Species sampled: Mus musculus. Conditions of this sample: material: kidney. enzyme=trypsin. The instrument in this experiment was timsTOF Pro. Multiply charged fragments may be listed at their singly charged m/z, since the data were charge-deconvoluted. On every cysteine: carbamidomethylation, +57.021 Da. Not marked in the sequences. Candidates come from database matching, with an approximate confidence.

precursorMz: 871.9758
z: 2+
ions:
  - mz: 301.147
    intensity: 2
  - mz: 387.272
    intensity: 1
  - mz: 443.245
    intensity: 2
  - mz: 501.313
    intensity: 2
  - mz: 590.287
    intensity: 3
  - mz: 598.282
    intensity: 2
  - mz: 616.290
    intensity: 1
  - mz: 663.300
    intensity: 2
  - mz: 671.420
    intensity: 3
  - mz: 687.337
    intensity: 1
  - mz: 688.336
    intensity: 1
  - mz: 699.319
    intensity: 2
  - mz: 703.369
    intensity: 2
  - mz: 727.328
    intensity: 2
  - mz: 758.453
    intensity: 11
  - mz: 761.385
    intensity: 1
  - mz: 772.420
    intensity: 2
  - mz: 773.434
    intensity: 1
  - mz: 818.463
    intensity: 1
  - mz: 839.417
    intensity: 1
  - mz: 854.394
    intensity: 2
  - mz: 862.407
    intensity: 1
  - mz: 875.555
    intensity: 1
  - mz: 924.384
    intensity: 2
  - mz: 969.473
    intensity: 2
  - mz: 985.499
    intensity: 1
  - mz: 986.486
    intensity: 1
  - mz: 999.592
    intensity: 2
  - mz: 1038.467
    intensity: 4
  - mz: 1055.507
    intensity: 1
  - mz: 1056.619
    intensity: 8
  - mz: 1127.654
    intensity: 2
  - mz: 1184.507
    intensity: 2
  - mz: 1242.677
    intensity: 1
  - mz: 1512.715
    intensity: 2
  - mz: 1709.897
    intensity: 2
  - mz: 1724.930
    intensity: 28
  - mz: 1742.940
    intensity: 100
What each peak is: 387.27: y3 +VLR; 501.31: y4 +N; 671.42: y6 +GL; 758.45: y7 +S; 999.59: y9 +QI; 1056.62: y10 +G; 1127.65: y11 +A; 1242.68: y12 +D; 772.42: y14^2 +TK(+72.02); 301.15: b3 +QAT; 616.29: b5 +K(+72.02)D; 687.34: b6 +A; 985.50: b9 +GQI; 598.28: b5-H2O; 727.33: b7-NH3; 854.39: b8-H2O; 1055.51: b10-NH3; 1742.94: precursor
First choice: QATK(+72.02)DAGQISGLNVLR (probable, 85%)
Mass error: +2.7 ppm
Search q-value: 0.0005
From protein: Stress-70 protein, mitochondrial (Hspa9, P38647)
Protein's organism: Mus musculus
Observed mass: 1741.937 Da
Order taken from the database: Q1-A2, Q8-I9, G11-L12, V14-R16